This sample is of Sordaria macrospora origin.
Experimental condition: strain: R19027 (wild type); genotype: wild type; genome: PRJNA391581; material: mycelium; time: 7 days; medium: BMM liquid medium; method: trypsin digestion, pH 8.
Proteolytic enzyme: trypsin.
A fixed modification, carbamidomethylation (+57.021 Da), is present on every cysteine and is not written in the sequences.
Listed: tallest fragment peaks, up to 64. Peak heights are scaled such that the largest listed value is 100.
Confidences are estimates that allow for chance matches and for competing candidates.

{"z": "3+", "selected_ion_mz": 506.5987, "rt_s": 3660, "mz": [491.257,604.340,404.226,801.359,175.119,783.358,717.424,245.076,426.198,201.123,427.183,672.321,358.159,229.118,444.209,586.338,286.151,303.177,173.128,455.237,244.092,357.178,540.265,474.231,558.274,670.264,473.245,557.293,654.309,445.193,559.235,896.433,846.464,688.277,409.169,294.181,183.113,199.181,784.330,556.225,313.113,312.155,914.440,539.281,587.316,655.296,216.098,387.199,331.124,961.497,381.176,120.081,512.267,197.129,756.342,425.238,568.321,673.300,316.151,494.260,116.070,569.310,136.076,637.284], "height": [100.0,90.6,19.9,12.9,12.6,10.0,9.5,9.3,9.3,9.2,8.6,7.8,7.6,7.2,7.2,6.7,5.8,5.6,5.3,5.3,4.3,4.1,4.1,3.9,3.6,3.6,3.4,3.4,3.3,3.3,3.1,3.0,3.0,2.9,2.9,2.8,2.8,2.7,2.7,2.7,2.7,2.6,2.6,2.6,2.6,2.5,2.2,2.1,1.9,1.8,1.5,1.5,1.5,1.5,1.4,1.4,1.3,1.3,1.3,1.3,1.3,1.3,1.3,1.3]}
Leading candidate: LDQSLDEILSTQR, 0.99
Mass error: +0.6 ppm
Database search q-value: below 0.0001
Neutral mass: 1516.774 Da
Residues the ladder does not order: L1-D2
Fragment assignments: {"175.119": "y1", "201.123": "a2", "216.098": "int(QS)", "229.118": "b2", "244.092": "int(DQ)", "245.076": "int(DE)", "286.151": "y2-NH3", "303.177": "y2", "313.113": "int(DQS-H2O)", "316.151": "int(SLD)", "331.124": "int(DQS)", "357.178": "b3", "358.159": "int(LDE)", "387.199": "y3-NH3", "404.226": "y3", "426.198": "b4-H2O", "427.183": "b4-NH3", "444.209": "b4", "445.193": "int(SLDE)", "473.245": "y4-H2O", "474.231": "y4-NH3", "491.257": "y4", "539.281": "b5-H2O", "540.265": "b5-NH3", "557.293": "b5", "586.338": "y5-H2O", "587.316": "y5-NH3", "604.340": "y5", "654.309": "b6-H2O", "655.296": "b6-NH3", "672.321": "b6", "717.424": "y6", "783.358": "b7-H2O", "784.330": "b7-NH3", "801.359": "b7", "846.464": "y7", "896.433": "b8-H2O", "914.440": "b8", "961.497": "y8"}